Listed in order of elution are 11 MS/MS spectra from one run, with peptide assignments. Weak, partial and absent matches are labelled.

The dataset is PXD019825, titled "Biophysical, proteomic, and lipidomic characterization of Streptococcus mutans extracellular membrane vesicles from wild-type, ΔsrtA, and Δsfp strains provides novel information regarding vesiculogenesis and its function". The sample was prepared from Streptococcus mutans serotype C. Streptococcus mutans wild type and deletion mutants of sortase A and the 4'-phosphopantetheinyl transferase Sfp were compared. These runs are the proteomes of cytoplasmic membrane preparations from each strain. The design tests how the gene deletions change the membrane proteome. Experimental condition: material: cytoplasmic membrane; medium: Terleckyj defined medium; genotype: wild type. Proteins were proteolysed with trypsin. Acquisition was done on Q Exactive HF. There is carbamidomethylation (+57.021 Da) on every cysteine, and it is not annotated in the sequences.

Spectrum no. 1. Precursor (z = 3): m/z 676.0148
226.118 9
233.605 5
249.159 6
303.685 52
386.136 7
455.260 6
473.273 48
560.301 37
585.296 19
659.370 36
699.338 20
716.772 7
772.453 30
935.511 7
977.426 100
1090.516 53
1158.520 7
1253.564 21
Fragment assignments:
473.273: y4
560.301: y5
659.370: y6
772.453: y7
935.511: y8
585.296: b5
699.338: b6
977.426: b8
1090.516: b9
1253.564: b10
455.260: y4-H2O
226.118: internal-PQ
Leading candidate: RIEADNYDLYLVSPQTK isolated at M+1 (confidence 0.99)

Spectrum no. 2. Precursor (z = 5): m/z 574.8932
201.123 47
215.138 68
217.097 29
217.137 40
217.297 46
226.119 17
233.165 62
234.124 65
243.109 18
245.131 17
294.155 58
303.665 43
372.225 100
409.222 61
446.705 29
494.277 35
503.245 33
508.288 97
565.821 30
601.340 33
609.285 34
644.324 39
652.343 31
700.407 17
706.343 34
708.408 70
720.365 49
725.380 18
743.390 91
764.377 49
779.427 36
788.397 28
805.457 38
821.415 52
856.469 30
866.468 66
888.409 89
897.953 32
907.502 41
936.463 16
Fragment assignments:
372.225: y3
720.365: y6
821.415: y7
609.285: b5
706.343: b6
446.705: b8++
503.245: b9++
Leading candidate: HMKPDPDALGSQVGLKEMITSNFPQK isolated at M+2 (confidence 0.85)

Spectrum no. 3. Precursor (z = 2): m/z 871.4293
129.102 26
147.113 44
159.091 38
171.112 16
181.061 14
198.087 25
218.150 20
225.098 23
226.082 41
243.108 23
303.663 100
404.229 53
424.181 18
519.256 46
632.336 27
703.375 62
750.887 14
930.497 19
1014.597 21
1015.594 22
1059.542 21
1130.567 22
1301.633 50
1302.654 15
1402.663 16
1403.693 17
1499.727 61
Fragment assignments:
147.113: y1
218.150: y2
404.229: y3
519.256: y4
632.336: y5
703.375: y6
930.497: y8
1059.542: y9
1130.567: y10
1301.633: y12
1499.727: y14
243.108: b2
129.102: y1-H2O
225.098: b2-H2O
226.082: b2-NH3
424.181: b4-NH3
159.091: imm W
Leading candidate: QNPTGNAENIALDWAK (confidence 0.99)

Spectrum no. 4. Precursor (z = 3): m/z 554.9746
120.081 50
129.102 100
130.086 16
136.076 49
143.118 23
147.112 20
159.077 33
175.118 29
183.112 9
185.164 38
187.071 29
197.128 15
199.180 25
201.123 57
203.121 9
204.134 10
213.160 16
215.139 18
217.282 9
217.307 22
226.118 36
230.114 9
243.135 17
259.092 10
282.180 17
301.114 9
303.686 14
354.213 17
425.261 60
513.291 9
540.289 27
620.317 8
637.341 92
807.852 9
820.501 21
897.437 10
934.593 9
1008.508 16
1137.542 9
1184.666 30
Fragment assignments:
175.118: y1
425.261: y3
540.289: y4
637.341: y5
1008.508: y8
1137.542: y9
201.123: b2
620.317: y5-NH3
183.112: b2-H2O
282.180: b3-H2O
Leading candidate: LSVILEEEIPN(deam)HLR (confidence 0.98)

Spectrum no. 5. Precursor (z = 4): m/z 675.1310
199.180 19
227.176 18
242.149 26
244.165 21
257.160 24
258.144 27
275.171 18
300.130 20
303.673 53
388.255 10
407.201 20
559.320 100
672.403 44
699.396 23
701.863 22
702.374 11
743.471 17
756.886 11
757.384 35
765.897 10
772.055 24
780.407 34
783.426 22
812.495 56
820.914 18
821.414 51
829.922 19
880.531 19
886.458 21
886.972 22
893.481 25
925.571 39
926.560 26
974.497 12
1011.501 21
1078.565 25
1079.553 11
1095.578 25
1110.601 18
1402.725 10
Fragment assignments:
275.171: y2
388.255: y3
743.471: y6
880.531: y7
1110.601: y9
1402.725: y11
701.863: y11++
765.897: y12++
829.922: y13++
886.458: y14++
699.396: b6
812.495: b7
925.571: b8
257.160: y2-H2O
258.144: y2-NH3
756.886: y12-H2O++
757.384: y12-NH3++
820.914: y13-H2O++
821.414: y13-NH3++
Leading candidate: LKQEISLLLQQYETEHKNLLQK isolated at M+1 (confidence 0.90)

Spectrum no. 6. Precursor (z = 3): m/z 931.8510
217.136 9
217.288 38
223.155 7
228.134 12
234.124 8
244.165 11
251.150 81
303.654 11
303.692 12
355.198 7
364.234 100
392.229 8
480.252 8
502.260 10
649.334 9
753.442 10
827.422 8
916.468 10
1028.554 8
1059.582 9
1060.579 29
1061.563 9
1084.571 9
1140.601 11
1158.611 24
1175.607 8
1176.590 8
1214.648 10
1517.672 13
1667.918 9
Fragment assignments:
244.165: y2
1028.554: y10
1214.648: y12
1667.918: y16
251.150: b2
364.234: b3
223.155: a2
355.198: internal-PEK
649.334: internal-PSGIFF
Leading candidate: LHLIPSGIFFPEKVSVIGNGMVVNPK isolated at M+1 (confidence 0.90)

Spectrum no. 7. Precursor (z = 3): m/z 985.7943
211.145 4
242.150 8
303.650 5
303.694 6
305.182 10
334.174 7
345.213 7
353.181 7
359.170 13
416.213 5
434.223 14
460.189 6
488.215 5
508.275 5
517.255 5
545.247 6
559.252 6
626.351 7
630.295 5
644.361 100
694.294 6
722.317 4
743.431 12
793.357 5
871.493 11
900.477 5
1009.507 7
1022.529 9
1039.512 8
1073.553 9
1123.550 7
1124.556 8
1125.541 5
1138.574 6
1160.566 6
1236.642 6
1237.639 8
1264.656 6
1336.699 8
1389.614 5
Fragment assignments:
305.182: y3
434.223: y4
644.361: y6
743.431: y7
871.493: y9
1073.553: y11
1160.566: y12
488.215: b5
559.252: b6
722.317: b7
793.357: b8
416.213: y4-H2O
626.351: y6-H2O
211.145: internal-PI
359.170: internal-PFN
545.247: internal-PFNW
Leading candidate: VGMEAAYAPFNWTQDNSSN(deam)GAVPIEGTK (confidence 0.70) or VGMEAAYAPFNWTQDNSSNGAVPIEGTK isolated at M+1 (confidence 0.15)
The 1 Da shift has two readings: isotope or deamidation.

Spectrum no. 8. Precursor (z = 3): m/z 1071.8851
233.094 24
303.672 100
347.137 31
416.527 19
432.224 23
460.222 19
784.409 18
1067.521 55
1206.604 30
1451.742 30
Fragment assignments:
1067.521: y9
1451.742: y13
1206.604: y22++
233.094: b2
347.137: b3
460.222: b4
432.224: a4
Leading candidate: TMNLLEVPTKGSITFEGVDITDKSNDIFK isolated at M+1 (confidence 0.60)

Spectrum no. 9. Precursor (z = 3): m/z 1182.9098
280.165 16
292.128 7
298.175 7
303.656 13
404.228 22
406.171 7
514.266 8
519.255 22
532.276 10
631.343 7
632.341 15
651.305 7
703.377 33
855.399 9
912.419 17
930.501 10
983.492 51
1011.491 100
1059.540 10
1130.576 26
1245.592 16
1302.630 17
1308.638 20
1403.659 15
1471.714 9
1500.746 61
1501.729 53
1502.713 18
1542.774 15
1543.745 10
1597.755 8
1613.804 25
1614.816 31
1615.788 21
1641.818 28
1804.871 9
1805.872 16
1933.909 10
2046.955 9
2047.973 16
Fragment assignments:
404.228: y3
519.255: y4
632.341: y5
703.377: y6
930.501: y8
1059.540: y9
1130.576: y10
1245.592: y11
1302.630: y12
1403.659: y13
1500.746: y14
651.305: b5
855.399: b7
912.419: b8
1011.491: b9
1308.638: b12
1471.714: b13
1542.774: b14
1641.818: b15
1804.871: b16
2046.955: b18
1597.755: y15-NH3
983.492: a9
280.165: internal-PSL-H2O
292.128: internal-YQ
298.175: internal-PSL
406.171: internal-YQN
532.276: internal-PSLYA
631.343: internal-PSLYAV
1805.872: b16 13C
2047.973: b18 13C
Leading candidate: RTYTEGFGVPSLYAVYQNPTGN(deam)AENIALDWAK (confidence 0.98)

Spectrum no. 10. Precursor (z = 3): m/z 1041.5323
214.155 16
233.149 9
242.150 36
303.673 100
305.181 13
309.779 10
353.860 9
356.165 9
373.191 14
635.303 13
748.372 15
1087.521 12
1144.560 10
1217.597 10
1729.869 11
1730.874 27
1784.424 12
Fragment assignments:
305.181: y3
635.303: y6
748.372: y7
1729.869: y16
242.150: b2
373.191: b3
356.165: b3-NH3
214.155: a2
1730.874: y16 13C
Leading candidate: QLMVYEALGWEAPAFAHMTLIINSETGK isolated at M+2 (confidence 0.60)

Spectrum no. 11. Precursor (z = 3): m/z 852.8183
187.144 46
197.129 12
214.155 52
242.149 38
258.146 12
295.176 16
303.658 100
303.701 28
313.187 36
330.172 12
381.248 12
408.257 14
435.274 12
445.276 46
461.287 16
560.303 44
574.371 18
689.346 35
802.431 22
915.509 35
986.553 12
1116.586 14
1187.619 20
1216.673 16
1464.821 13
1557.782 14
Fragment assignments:
445.276: y4
560.303: y5
689.346: y6
802.431: y7
915.509: y8
986.553: y9
242.149: b2
313.187: b3
258.146: y2-NH3
295.176: b3-H2O
408.257: b4-H2O
214.155: a2
435.274: internal-LHIA
461.287: internal-PILH
574.371: internal-PILHI
Leading candidate: QIAIPILHIAQATAEALLEN(deam)GIQK (confidence 0.45) or QIAIPILHIAQATAEAILEN(deam)GIQK (confidence 0.45)
Mass alone cannot separate the I and L versions.